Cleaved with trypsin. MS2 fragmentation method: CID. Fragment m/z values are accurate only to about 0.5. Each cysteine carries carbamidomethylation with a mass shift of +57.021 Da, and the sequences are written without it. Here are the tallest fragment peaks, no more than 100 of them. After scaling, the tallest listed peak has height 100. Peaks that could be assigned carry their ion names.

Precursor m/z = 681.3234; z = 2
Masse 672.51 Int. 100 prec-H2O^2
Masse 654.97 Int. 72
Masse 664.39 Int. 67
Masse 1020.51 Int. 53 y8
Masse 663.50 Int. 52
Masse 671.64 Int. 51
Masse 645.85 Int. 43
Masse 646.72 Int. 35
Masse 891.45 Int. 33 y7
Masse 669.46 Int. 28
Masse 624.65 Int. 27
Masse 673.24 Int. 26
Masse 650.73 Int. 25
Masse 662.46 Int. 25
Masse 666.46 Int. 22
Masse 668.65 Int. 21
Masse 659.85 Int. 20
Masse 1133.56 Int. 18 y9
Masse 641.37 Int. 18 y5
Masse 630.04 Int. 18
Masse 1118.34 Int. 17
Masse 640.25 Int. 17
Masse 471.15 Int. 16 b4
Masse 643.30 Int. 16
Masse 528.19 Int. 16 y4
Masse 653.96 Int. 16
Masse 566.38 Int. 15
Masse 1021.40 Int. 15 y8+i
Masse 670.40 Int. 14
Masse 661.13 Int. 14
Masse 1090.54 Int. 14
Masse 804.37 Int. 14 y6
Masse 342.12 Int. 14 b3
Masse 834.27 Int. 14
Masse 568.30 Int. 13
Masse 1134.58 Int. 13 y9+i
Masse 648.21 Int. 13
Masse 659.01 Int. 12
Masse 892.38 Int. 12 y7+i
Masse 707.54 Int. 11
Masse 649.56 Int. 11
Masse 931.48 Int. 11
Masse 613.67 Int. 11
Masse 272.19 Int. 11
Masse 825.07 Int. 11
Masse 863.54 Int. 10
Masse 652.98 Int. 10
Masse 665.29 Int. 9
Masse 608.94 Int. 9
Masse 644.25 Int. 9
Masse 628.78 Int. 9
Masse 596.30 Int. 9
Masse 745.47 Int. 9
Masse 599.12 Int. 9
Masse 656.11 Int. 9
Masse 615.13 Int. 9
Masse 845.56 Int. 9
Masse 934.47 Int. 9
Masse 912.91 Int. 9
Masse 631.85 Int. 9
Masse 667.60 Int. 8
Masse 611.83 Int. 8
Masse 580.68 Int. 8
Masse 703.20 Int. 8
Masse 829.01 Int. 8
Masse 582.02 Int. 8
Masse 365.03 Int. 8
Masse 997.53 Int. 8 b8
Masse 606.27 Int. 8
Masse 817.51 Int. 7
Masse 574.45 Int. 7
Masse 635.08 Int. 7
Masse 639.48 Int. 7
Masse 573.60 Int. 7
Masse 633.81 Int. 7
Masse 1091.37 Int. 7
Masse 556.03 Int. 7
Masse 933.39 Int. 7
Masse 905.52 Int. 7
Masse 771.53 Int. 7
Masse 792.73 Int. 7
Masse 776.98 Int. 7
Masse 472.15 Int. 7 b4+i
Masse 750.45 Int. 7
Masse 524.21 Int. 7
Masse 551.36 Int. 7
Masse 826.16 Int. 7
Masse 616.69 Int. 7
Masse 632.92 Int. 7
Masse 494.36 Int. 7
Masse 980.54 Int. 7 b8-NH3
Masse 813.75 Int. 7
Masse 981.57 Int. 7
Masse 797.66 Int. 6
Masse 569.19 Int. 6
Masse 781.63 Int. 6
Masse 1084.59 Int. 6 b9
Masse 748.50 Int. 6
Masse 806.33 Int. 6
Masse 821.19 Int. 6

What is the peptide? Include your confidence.
- NNLESYIYSMK: 99%

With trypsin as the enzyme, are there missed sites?
Count: 0.

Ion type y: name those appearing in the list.
y4, y5, y6, y7, y8 and y9.

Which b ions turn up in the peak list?
b3, b4, b8 and b9.

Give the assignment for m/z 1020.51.
The annotation at m/z 1020.51 is y8, which stands for the last 8 residues (ESYIYSMK), charge 1+.